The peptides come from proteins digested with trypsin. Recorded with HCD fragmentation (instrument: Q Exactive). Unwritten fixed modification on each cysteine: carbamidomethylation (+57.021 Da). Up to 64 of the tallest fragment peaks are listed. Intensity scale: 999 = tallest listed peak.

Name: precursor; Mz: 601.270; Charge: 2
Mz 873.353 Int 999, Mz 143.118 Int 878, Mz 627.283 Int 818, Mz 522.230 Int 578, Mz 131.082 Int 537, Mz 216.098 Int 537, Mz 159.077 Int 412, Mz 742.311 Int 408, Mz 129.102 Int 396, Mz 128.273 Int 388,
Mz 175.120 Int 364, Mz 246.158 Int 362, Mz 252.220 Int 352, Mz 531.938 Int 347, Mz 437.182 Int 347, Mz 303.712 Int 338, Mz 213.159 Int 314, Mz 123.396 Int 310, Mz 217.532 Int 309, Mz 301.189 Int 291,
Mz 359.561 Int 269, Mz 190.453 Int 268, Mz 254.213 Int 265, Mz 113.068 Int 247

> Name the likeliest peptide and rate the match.
SAGIMDHDEAR (firm, 99%)

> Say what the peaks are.
175.120 = y1, 246.158 = y2, 627.283 = y5, 742.311 = y6, 873.353 = y7, 437.182 = y7^2, 522.230 = y9^2, 159.077 = b2, 216.098 = b3, 131.082 = a2

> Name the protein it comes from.
Predicted protein (LOC112279359, A9RB78), residues 107 to 117; number of other genes with the same peptide: 2.

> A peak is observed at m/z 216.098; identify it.
Assignment for m/z 216.098: b3, i.e. the first 3 residues (SAG), charge 1+.

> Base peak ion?
The identity of the m/z 873.353 peak is y7: the last 7 residues (MDHDEAR), charge 1+.